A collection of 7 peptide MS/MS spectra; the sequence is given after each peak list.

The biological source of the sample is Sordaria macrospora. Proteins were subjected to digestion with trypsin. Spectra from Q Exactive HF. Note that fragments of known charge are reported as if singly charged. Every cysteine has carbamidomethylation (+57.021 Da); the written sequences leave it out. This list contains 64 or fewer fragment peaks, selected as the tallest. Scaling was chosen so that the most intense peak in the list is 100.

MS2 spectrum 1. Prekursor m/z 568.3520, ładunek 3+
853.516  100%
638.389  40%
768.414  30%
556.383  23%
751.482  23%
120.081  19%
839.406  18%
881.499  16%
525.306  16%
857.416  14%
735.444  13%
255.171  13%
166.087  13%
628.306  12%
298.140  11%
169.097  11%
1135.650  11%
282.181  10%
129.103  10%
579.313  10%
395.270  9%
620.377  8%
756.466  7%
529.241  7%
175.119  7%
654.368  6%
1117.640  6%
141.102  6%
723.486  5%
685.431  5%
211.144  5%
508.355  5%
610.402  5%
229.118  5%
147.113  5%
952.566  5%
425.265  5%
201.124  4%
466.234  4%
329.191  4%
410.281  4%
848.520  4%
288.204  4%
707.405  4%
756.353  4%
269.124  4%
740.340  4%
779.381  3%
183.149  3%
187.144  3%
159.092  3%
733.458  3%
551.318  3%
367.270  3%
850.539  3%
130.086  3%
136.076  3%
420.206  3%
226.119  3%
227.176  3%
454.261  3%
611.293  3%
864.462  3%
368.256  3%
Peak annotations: 147.11 = y1 +K | 556.38 = y5 | 685.43 = y6 +E | 756.47 = y7 +A | 853.52 = y8 +P | 952.57 = y9 +V | 454.26 = b4 | 525.31 = b5 +A | 638.39 = b6 +I | 751.48 = b7 +I | 850.54 = b8 +V | 129.10 = y1-H2O | 130.09 = y1-NH3 | 226.12 = b2-H2O | 620.38 = b6-H2O | 733.46 = b7-H2O | 141.10 = internal PA-CO | 169.10 = internal PA | 183.15 = internal PI-CO | 211.14 = internal PI | 227.18 = internal II | 282.18 = internal PIA | 298.14 = internal PAE | 466.23 = internal PAEPA | 579.31 = internal PAEPAL
Peptide matches:
1. [Formyl]-SKPIAIIVPAEPALKK (0.85)
2. S[Formyl]KPIAIIVPAEPALKK (0.05)
These differ only in where the modification sits.
Modified residues: formylation on the N-terminus | Protein: AMP-dependent synthetase/ligase domain-containing protein (SMACR_01764, A0A8S9A0U6) | Measured neutral mass: 1702.034 Da

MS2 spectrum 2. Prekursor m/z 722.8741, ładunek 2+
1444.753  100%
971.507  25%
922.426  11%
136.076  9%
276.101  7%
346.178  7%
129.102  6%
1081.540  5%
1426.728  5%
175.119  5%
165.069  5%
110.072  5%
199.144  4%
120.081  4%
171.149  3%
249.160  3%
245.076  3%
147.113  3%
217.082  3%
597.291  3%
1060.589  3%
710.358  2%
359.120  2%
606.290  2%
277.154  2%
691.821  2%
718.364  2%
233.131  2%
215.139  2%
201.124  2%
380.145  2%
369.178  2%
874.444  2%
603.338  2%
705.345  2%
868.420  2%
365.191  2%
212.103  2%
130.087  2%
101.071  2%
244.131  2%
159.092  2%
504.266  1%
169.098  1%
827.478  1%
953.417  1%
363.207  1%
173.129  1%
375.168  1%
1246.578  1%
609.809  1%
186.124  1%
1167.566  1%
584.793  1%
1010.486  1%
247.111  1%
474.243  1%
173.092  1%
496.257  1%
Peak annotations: 147.11 = y1 +K | 504.27 = y4 +EIS[Formyl] | 603.34 = y5 +V | 718.36 = y6 +D | 874.44 = y8 +GV | 971.51 = y9 +P | 1246.58 = y11 +M[Oxidation]Q | 199.14 = b2 +VV | 346.18 = b3 +M[Oxidation] | 474.24 = b4 +Q | 129.10 = y1-H2O | 130.09 = y1-NH3 | 244.13 = y2-H2O | 1081.54 = y10-H2O | 710.36 = b7-NH3 | 171.15 = a2 | 369.18 = internal PGVD | 375.17 = internal VM[Oxidation]Q | 597.29 = internal PGVDVE | 101.07 = immonium Q
Peptide matches:
1. VVM[Oxidation]QPGVDVEIS[Formyl]K (0.90)
Modified residues: oxidation on M3 and formylation on S12 | Protein: Large ribosomal subunit protein uL6 alpha-beta domain-containing protein (SMACR_04274, A0A8S9A2S4) | Measured neutral mass: 1443.734 Da

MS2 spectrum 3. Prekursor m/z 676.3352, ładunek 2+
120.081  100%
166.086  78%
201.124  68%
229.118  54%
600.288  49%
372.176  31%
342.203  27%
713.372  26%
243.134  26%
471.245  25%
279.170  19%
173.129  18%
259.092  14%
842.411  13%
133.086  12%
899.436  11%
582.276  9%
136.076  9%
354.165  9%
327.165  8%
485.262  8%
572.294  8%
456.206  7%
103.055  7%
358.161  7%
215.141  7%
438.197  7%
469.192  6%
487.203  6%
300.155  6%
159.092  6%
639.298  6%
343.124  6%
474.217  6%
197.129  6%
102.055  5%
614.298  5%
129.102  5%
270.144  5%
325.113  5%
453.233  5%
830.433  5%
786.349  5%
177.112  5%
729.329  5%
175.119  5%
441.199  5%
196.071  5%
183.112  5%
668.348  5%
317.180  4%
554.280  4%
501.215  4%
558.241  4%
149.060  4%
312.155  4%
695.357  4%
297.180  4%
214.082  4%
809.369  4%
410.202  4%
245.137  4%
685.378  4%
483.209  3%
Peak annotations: 166.09 = y1 +F | 279.17 = y2 +L | 453.23 = y4 +SS | 639.30 = y6 +EG | 229.12 = b2 +DL | 342.20 = b3 +L | 471.25 = b4 +E | 600.29 = b5 +E | 713.37 = b6 +I | 842.41 = b7 +E | 899.44 = b8 +G | 582.28 = b5-H2O | 695.36 = b6-H2O | 201.12 = a2 | 572.29 = a5 | 685.38 = a6 | 215.14 = internal LE-CO | 243.13 = internal LE | 259.09 = internal EE | 300.16 = internal IEG | 354.17 = internal LEE-H2O | 372.18 = internal LEE | 485.26 = internal LLEE | 102.06 = immonium E | 120.08 = immonium F
Peptide matches:
1. DLLEEIEGSSLF (0.99)
Modified residues: none | Protein: Uncharacterized protein (SMACR_08935, A0A8S8ZPW9) | Measured neutral mass: 1350.656 Da

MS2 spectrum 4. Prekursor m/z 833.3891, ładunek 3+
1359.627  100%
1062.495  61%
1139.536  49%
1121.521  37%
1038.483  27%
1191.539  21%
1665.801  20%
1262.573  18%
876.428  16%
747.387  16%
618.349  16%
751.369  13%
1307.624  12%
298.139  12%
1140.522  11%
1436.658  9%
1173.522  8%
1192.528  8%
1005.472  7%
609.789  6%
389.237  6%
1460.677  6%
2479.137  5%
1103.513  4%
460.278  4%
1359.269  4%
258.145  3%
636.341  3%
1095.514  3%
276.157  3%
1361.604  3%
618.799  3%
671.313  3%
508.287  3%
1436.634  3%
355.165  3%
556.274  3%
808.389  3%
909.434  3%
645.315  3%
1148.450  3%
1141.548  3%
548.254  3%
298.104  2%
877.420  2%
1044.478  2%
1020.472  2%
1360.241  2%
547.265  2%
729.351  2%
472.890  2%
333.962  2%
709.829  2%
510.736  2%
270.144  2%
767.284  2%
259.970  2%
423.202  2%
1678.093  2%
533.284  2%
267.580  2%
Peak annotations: 276.16 = y2 +EK | 389.24 = y3 +L | 460.28 = y4 +A | 618.35 = y6 +GT | 747.39 = y7 +E | 876.43 = y8 +E | 1005.47 = y9 +E | 1062.50 = y10 +G | 1191.54 = y11 +E | 1262.57 = y12 +A | 1359.63 = y13 +P | 1460.68 = y14 +T | 508.29 = b4 | 636.34 = b6 +GA | 751.37 = b7 +N[Deamidated] | 808.39 = b8 +G | 909.43 = b9 +T | 1038.48 = b10 +E | 1139.54 = b11 +T | 618.80 = b12++ +P | 1307.62 = b13 +A | 1436.66 = b14 +E | 258.15 = y2-H2O | 1044.48 = y10-H2O | 1173.52 = y11-H2O | 671.31 = y13-H2O++ | 1020.47 = b10-H2O | 510.74 = b10-H2O++ | 1121.52 = b11-H2O | 609.79 = b12-H2O++ | 645.32 = b13-H2O++ | 709.83 = b14-H2O++ | 270.14 = internal TPA | 298.14 = internal PAE
Peptide matches:
1. LKEHGAN[Deamidated]GTETPAEGEEEGTALEK (0.95)
Modified residues: deamidation on N7 | Protein: dynamin GTPase (SMACR_08468, A0A8S8ZH50) | Measured neutral mass: 2497.145 Da

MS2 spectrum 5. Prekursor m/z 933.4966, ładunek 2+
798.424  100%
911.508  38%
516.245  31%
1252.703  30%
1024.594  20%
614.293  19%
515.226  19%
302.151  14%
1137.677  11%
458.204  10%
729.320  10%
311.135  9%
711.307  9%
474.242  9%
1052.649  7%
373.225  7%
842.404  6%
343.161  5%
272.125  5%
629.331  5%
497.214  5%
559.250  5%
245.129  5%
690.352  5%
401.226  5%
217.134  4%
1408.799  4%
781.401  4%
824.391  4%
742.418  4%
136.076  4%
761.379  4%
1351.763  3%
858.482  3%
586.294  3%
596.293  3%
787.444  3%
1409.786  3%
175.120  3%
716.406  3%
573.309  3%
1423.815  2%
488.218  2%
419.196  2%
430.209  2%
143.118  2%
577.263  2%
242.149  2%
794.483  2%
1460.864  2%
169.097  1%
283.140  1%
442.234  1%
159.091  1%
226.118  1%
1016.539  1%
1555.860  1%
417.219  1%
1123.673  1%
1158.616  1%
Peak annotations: 175.12 = y1 +R | 417.22 = y4 +GNA | 474.24 = y5 +G | 573.31 = y6 +V | 798.42 = y8 +PQ | 911.51 = y9 +L | 1024.59 = y10 +L | 1137.68 = y11 +L | 1252.70 = y12 +D | 1351.76 = y13 +V | 1408.80 = y14 +G | 1555.86 = y15 +F | 311.14 = b3 +[Formyl]-NAP | 458.20 = b4 +F | 515.23 = b5 +G | 614.29 = b6 +V | 729.32 = b7 +D | 842.40 = b8 +L | 781.40 = y8-NH3 | 497.21 = b5-H2O | 711.31 = b7-H2O | 824.39 = b8-H2O | 283.14 = a3 | 430.21 = a4 | 169.10 = internal AP | 217.13 = internal PF-CO | 226.12 = internal PQ | 245.13 = internal PF | 272.13 = internal GVD | 302.15 = internal PFG | 419.20 = internal FGVD | 516.25 = internal PFGVD | 629.33 = internal PFGVDL
Peptide matches:
1. [Formyl]-NAPFGVDLLLPQVGGNAR (0.90)
Modified residues: formylation on the N-terminus | Protein: Nitronate monooxygenase domain-containing protein (SMACR_01661, A0A8S9A171) | Measured neutral mass: 1864.979 Da

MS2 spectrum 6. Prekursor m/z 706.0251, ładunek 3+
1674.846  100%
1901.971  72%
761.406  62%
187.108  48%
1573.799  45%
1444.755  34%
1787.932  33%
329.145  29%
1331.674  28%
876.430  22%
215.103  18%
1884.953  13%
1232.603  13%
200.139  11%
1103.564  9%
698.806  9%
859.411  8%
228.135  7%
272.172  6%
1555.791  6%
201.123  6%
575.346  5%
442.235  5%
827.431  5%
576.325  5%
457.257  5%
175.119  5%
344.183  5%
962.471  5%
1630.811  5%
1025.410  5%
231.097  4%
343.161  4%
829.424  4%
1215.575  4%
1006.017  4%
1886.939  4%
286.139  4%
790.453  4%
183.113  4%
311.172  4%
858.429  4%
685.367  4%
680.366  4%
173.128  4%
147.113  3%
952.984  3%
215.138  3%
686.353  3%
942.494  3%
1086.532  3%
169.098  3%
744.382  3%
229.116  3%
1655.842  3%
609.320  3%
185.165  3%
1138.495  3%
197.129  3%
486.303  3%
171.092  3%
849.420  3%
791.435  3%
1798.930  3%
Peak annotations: 175.12 = y1 +R | 272.17 = y2 +P | 575.35 = y4 +FR | 761.41 = y6 +GE | 876.43 = y7 +N[Deamidated] | 1103.56 = y9 +NI | 1232.60 = y10 +E | 1331.67 = y11 +V | 1444.76 = y12 +I | 1573.80 = y13 +E | 1674.85 = y14 +T | 1787.93 = y15 +L | 1901.97 = y16 +N | 215.10 = b2 +DV | 329.15 = b3 +N | 344.18 = y5-NH3++ | 744.38 = y6-NH3 | 858.43 = y7-H2O | 859.41 = y7-NH3 | 1086.53 = y9-NH3 | 1215.58 = y10-NH3 | 1555.79 = y13-H2O | 1884.95 = y16-NH3 | 942.49 = y16-H2O++ | 962.47 = b17-H2O++ | 187.11 = a2 | 197.13 = internal LT-H2O | 200.14 = internal NL-CO | 215.14 = internal LT | 228.14 = internal NL | 231.10 = internal TE | 286.14 = internal IN[Deamidated]G | 343.16 = internal VEN
Peptide matches:
1. DVNLTEIVENIN[Deamidated]GEFRPR (0.99)
Modified residues: deamidation on N12 | Protein: Cyanovirin-N domain-containing protein (SMACR_00708, A0A8S8ZT63) | Measured neutral mass: 2115.053 Da

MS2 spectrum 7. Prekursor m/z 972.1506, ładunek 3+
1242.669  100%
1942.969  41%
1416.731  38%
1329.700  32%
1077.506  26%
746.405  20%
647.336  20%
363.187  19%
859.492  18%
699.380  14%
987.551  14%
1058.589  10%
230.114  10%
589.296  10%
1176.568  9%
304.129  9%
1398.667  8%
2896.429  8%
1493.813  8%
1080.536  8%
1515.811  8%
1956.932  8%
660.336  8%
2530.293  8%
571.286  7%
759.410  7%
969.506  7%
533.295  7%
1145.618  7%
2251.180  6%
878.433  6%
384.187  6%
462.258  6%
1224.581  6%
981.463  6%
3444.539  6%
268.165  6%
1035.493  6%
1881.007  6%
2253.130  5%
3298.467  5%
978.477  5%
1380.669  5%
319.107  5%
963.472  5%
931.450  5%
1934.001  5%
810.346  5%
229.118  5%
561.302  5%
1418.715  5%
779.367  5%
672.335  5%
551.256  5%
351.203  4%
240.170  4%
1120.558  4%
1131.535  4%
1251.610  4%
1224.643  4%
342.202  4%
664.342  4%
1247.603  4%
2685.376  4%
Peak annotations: 363.19 = y3 +SEK | 462.26 = y4 +V | 533.30 = y5 +A | 647.34 = y6 +N | 746.41 = y7 +V | 859.49 = y8 +I | 987.55 = y9 +Q | 1058.59 = y10 +A | 1145.62 = y11 +S | 1242.67 = y12 +P | 1329.70 = y13 +S | 1416.73 = y14 +S | 1515.81 = y15 +V | 589.30 = b6 | 981.46 = b9 +TYQ | 1080.54 = b10 +V | 1251.61 = b12 +GN | 1224.64 = y12-H2O | 304.13 = b3-H2O | 571.29 = b6-H2O | 672.34 = b7-H2O | 963.47 = b9-H2O | 561.30 = a6 | 268.17 = internal PGI | 319.11 = internal GNM[Oxidation] | 384.19 = internal PSAQ | 660.34 = internal PGITYQ
Peptide matches:
1. SSFPGITYQVGNM[Oxidation]VSSPSAQIVNAVSEK picked at isotope +1 (0.99)
Modified residues: oxidation on M13 | Protein: Major facilitator superfamily (MFS) profile domain-containing protein (SMACR_03932, A0A8S8ZZH7) | Measured neutral mass: 2913.430 Da (M+1 peak)